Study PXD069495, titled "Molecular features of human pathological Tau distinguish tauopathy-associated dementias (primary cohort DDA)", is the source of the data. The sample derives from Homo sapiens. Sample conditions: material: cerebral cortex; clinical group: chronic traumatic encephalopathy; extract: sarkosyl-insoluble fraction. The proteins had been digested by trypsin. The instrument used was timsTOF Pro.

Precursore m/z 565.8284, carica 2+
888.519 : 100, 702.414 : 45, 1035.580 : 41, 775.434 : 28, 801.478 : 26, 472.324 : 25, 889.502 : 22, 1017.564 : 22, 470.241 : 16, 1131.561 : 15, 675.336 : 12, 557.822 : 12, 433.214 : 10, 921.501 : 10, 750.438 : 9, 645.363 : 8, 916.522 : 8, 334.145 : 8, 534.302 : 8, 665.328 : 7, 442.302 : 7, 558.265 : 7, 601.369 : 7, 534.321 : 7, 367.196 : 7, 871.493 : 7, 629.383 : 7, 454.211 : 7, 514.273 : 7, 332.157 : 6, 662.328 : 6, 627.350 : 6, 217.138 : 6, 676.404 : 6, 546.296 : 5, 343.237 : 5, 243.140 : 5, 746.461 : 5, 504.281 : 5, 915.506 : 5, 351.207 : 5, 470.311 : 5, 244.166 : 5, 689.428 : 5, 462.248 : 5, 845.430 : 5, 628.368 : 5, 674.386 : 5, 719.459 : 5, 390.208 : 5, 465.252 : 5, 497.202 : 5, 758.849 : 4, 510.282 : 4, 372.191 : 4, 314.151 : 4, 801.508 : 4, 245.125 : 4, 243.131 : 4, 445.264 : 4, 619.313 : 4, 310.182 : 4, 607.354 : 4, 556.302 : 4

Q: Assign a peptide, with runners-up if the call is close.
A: IELFADVVPK
Certainty: 99%
Also possible: none

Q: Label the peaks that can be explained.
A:
- y2+, 244.166
- y3+, 343.237
- y4+, 442.302
- y6+, 628.368
- y7+, 775.434
- y8+, 888.519
- y9+, 1017.564
- b2+, 243.131
- y8-NH3+, 871.493

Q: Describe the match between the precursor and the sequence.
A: The m/z calculates to 565.8264, so the error is +3.5 ppm.

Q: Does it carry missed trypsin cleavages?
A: None.

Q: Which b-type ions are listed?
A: b2.